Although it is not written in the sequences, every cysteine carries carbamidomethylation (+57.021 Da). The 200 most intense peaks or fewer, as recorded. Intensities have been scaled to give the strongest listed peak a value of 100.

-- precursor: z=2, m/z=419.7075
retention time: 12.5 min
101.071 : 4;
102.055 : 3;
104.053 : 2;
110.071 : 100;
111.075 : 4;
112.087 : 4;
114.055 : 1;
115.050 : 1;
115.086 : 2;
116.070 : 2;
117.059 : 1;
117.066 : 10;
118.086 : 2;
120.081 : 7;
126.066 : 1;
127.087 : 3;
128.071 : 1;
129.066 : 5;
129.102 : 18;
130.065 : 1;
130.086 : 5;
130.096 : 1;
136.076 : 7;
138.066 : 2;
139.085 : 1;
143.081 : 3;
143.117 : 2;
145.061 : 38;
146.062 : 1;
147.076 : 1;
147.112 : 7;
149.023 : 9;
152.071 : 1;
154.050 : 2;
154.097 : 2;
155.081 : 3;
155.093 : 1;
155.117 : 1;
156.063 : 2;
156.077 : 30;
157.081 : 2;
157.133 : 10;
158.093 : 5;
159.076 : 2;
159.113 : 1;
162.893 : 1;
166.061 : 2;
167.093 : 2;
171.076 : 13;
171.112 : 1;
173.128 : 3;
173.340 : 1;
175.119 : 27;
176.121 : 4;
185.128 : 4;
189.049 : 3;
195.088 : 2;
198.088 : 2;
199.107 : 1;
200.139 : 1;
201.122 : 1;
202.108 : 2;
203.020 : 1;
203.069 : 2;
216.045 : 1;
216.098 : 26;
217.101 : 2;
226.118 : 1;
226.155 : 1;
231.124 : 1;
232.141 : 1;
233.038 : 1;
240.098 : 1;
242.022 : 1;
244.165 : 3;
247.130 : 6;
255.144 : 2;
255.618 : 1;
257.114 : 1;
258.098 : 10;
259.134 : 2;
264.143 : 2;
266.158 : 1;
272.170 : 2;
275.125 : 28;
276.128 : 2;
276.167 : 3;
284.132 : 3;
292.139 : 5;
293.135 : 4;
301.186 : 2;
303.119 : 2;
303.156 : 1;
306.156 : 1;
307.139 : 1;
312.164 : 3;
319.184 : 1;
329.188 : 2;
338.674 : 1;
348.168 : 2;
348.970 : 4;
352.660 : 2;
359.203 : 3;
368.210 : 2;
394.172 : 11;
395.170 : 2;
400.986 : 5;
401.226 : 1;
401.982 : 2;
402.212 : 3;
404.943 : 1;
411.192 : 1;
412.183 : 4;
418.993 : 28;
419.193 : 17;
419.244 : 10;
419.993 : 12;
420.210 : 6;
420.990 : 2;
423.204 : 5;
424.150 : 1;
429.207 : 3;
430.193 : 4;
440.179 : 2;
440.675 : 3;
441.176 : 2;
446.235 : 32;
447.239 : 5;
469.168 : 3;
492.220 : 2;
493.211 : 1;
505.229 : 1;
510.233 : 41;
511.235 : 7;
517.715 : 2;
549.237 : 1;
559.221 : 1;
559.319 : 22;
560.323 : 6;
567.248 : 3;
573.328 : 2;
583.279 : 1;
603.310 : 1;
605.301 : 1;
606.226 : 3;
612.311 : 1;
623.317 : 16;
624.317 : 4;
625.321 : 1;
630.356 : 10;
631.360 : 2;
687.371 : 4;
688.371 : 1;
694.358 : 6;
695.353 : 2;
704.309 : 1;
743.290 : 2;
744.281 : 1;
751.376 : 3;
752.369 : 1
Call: SGALSM[+15.9949]TR - 99%
Share of listed intensity explained: 37% | Bonds covered: 7 of 7 | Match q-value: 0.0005 | Precursor neutral mass: 837.400 Da | Residues whose order the peaks leave open: none
Assignments: 175.119 (y1), 276.167 (y2), 423.204 (y3), 510.233 (y4), 255.618 (y4++), 623.317 (y5), 312.164 (y5++), 694.358 (y6), 751.376 (y7), 145.061 (b2), 216.098 (b3), 158.093 (y1-NH3), 359.203 (y3-CH4SO), 446.235 (y4-CH4SO), 492.220 (y4-H2O), 493.211 (y4-NH3), 559.319 (y5-CH4SO), 605.301 (y5-H2O), 303.156 (y5-H2O++), 630.356 (y6-CH4SO), 338.674 (y6-H2O++), 198.088 (b3-H2O), 117.066 (a2), 411.192 (precursor-NH3++), 419.193 (internal ALSM[+15.9949]), 104.053 (imm M), 112.087 (imm R-NH3), 146.062 (b2 M+1), 176.121 (y1 M+1), 217.101 (b3 M+1), 447.239 (y4-CH4SO M+1), 511.235 (y4 M+1), 560.323 (y5-CH4SO M+1), 624.317 (y5 M+1), 625.321 (y5 M+2), 631.360 (y6-CH4SO M+1)

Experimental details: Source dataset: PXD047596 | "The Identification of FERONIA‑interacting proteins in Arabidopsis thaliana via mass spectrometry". The sample comes from Arabidopsis thaliana. Immunoprecipitated proteins on beads denatured in GdmCl, filter-aided trypsin digestion, C18 StageTip desalting; nanoLC C18 90 min gradient, Orbitrap data-dependent top-20 HCD MS/MS. Cleavage enzyme: trypsin. The spectra come from Q Exactive HF-X, and fragmentation was by HCD.